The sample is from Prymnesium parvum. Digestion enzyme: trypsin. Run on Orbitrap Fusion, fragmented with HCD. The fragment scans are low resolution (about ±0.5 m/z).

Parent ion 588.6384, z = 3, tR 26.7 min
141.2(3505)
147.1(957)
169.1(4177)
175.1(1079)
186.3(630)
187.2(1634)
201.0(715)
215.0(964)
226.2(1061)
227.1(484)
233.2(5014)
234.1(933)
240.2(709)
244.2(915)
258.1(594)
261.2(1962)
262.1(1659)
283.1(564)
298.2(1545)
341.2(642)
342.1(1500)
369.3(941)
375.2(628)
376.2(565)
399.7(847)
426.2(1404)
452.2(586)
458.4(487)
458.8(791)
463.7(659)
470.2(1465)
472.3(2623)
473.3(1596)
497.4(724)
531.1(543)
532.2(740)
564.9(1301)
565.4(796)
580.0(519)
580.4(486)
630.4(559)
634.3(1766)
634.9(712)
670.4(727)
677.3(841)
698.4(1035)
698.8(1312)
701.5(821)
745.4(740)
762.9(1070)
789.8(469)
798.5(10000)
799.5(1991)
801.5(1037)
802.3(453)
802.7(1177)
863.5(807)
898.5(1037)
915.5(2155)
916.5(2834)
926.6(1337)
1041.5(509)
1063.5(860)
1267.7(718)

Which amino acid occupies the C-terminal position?
It is lysine (K).

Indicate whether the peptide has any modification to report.
No, nothing to report.

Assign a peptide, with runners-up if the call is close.
APAEGAPEDKPAVRPMK
Confidence: confident
Alternative assignments: none

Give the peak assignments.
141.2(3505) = a2
147.1(957) = y1
169.1(4177) = b2
175.1(1079) = ?
186.3(630) = ?
187.2(1634) = ?
201.0(715) = ?
215.0(964) = ?
226.2(1061) = ?
227.1(484) = ?
233.2(5014) = ?
234.1(933) = ?
240.2(709) = b3
244.2(915) = ?
258.1(594) = ?
261.2(1962) = y2-NH3
262.1(1659) = ?
283.1(564) = ?
298.2(1545) = ?
341.2(642) = a4
342.1(1500) = ?
369.3(941) = b4
375.2(628) = y3
376.2(565) = ?
399.7(847) = y7++
426.2(1404) = b5
452.2(586) = ?
458.4(487) = ?
458.8(791) = ?
463.7(659) = y8++
470.2(1465) = ?
472.3(2623) = ?
473.3(1596) = ?
497.4(724) = b6
531.1(543) = y4
532.2(740) = b11++
564.9(1301) = ?
565.4(796) = ?
580.0(519) = ?
580.4(486) = ?
630.4(559) = y5
634.3(1766) = y11++
634.9(712) = ?
670.4(727) = ?
677.3(841) = ?
698.4(1035) = ?
698.8(1312) = y13++
701.5(821) = y6
745.4(740) = ?
762.9(1070) = y14++
789.8(469) = ?
798.5(10000) = y7
799.5(1991) = y7 M+1
801.5(1037) = ?
802.3(453) = ?
802.7(1177) = ?
863.5(807) = ?
898.5(1037) = ?
915.5(2155) = ?
916.5(2834) = ?
926.6(1337) = y8
1041.5(509) = y9
1063.5(860) = b11
1267.7(718) = y11

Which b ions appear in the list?
b2, b3, b4, b5, b6 and b11.

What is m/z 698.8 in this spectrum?
The peak at m/z 698.8 is assigned to y13++, which represents the last 13 residues (GAPEDKPAVRPMK), charge 2+.